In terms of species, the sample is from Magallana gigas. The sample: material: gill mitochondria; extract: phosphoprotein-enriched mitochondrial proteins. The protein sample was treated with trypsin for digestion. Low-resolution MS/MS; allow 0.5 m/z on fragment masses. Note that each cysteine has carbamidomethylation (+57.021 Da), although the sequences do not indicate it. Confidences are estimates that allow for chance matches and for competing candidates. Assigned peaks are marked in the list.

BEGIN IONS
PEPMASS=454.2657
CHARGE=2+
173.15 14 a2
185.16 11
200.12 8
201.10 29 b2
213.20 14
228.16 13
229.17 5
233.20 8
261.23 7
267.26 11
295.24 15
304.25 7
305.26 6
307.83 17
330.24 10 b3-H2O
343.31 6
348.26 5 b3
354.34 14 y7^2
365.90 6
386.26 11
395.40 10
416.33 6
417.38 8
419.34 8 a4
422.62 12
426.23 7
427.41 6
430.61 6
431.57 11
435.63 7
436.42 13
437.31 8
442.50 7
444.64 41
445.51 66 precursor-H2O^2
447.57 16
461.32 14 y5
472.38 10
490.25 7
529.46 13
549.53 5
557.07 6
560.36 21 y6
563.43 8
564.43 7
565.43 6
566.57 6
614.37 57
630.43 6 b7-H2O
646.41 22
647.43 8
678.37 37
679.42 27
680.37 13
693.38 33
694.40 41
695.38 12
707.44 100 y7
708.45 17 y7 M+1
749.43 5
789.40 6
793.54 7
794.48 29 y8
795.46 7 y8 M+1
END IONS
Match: ISFVSGGLK
Confidence in the match: probable
Close rivals: none
Modified residues: none
Precursor mass error: -0.7 ppm
Intensity explained: 35%
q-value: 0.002